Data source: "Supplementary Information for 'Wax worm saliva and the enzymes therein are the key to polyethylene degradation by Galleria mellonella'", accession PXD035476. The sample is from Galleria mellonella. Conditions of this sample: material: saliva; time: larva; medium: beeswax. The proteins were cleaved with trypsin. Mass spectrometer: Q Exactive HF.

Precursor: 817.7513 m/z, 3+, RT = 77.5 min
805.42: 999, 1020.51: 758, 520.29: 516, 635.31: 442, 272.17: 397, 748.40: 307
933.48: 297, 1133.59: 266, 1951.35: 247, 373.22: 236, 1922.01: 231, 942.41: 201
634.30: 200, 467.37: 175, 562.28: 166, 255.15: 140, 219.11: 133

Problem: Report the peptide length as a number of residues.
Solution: A total of 21 residues.

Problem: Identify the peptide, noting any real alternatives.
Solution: FATQWQQSLVELSQGLDFTPR
Confidence in the match: firm

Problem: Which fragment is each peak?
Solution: 219.11 b2, 255.15 y2-NH3, 272.17 y2, 373.22 y3, 520.29 y4, 634.30 b5, 635.31 y5, 748.40 y6, 805.42 y7, 933.48 y8, 1020.51 y9, 1133.59 y10

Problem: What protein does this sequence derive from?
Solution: tyrosinase (Q964D5), residues 448 to 468 (other genes whose proteins hold it: 1).

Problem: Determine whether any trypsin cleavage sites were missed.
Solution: Missed sites: 0.